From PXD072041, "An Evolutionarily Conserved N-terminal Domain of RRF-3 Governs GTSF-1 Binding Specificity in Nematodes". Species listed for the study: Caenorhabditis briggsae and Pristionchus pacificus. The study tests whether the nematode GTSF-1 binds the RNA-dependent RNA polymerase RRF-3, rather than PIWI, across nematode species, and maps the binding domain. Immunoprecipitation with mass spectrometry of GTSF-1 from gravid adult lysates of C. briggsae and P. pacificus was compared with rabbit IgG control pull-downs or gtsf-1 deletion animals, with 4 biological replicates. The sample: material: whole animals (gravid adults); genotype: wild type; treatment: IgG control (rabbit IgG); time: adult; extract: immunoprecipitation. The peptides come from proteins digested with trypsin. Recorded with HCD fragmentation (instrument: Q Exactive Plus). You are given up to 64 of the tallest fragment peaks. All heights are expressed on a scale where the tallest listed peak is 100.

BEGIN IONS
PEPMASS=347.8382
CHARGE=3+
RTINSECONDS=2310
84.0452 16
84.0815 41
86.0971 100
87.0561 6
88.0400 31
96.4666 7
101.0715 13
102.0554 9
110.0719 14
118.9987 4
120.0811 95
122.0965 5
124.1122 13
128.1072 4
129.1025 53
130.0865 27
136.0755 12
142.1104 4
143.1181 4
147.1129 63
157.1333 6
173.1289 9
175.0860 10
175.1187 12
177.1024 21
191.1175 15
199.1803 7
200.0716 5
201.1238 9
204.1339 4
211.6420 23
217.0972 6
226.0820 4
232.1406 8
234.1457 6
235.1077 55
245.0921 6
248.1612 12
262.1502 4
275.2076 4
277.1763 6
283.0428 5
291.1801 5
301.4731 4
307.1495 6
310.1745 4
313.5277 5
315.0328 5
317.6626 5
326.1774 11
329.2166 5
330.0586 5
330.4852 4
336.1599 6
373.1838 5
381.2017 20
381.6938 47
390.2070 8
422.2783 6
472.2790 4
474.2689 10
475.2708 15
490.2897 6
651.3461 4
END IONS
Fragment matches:
147.11,y1
275.21,y2
422.28,y3
211.64,y3²⁺
651.35,y5
326.18,y5²⁺
390.21,y6²⁺
129.10,y1-H2O
130.09,y1-NH3
317.66,y5-NH3²⁺
381.20,y6-H2O²⁺
381.69,y6-NH3²⁺
245.09,b2-H2O
88.04,a1
235.11,a2
84.05,imm(Q-NH3)
84.08,imm(K-NH3)
87.06,imm(N)
101.07,imm(Q)
120.08,imm(F)
First choice: DFQNDFKK
Assignment confidence: almost certain, 98%
PTMs: none; Explained intensity: 56%; From protein: Gst-8 (WBGene00099365, A0A454Y0H5); Position in protein: 97-104; Species: Pristionchus pacificus; Order taken from the database: D1-F2, N4-D5